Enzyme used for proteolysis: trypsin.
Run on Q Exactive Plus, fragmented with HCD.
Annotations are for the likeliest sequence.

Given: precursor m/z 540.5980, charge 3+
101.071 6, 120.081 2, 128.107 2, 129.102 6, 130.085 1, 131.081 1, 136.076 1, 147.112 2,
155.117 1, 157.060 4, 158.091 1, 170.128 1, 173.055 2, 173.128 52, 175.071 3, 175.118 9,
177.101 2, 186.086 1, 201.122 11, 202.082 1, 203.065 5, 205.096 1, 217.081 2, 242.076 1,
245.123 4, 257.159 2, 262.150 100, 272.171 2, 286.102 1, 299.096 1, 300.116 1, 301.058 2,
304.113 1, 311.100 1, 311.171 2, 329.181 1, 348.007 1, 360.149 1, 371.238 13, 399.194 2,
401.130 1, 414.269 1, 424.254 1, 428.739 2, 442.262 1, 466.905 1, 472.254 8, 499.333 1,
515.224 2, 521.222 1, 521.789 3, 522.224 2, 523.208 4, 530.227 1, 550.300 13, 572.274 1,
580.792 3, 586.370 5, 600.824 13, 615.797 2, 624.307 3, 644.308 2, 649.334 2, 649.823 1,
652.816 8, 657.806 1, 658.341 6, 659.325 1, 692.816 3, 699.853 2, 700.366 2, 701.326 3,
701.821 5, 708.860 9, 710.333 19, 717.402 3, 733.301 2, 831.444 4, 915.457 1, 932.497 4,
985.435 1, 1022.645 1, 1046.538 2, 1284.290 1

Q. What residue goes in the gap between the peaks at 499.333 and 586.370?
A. Observed 87.037, residue mass 87.032, matched to serine (S).

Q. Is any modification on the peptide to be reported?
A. No modifications to list.

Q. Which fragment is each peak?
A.
y1 +R: 175.118
y3 +PV: 371.238
y4 +K: 499.333
y5 +S: 586.370
y6 +M: 717.402
y7 +N: 831.444
y8 +T: 932.497
y9 +N: 1046.538
y10^2 +N: 580.792
y11^2 +S: 624.307
y12^2 +G: 652.816
y13^2 +D: 710.333
b2 +TV: 201.122
y1-NH3: 158.091
y2-NH3: 257.159
y8-NH3: 915.457
y10-NH3^2: 572.274
y11-NH3^2: 615.797
y12-NH3^2: 644.308
y13-H2O^2: 701.326
y13-NH3^2: 701.821
a2: 173.128

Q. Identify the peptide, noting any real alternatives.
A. TVDGSNNTNMSKPVR, almost certain, 99%